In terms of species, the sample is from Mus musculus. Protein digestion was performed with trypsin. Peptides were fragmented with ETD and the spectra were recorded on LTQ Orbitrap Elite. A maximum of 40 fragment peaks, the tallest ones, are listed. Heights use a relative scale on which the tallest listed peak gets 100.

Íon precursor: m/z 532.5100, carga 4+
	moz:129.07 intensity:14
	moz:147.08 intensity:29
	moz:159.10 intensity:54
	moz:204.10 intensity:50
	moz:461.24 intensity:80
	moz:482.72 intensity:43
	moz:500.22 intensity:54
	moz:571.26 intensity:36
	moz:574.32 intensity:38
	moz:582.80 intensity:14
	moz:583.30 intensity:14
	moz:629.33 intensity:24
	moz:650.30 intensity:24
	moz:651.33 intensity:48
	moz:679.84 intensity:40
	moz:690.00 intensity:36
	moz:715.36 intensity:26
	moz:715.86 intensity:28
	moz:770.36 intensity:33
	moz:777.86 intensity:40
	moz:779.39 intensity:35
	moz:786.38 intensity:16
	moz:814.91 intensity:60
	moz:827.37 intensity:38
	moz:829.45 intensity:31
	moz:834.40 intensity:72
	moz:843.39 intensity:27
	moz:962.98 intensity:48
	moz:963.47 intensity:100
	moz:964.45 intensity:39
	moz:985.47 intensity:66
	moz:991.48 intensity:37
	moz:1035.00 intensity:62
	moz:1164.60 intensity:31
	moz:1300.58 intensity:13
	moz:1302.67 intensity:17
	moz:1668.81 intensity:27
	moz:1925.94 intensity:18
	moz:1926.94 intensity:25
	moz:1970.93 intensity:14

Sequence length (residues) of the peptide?
Residue count: 21.

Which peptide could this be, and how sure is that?
1. EGGVTLAPSHPTHGAQADPER | almost certain

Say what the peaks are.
[(147.08, "c1"), (159.10, "z1"), (204.10, "c2"), (461.24, "c5"), (482.72, "z9++"), (500.22, "z4"), (571.26, "z5"), (574.32, "c6"), (582.80, "c12++"), (583.30, "c12++ iso1"), (650.30, "z12++"), (651.33, "c13++"), (679.84, "c14++"), (715.36, "c15++"), (715.86, "c15++ iso1"), (770.36, "z7"), (777.86, "z15++"), (779.39, "c16++"), (786.38, "y7"), (814.91, "c17++"), (827.37, "z8"), (829.45, "c9"), (834.40, "z16++"), (843.39, "y8"), (962.98, "z19++"), (963.47, "z19++ iso1"), (985.47, "c20++"), (991.48, "z20++"), (1164.60, "c12"), (1668.81, "z16+H"), (1925.94, "z19+H"), (1926.94, "z19+H iso1")]

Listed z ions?
z1, z4, z5, z7, z8, z9, z12, z15, z16, z19 and z20.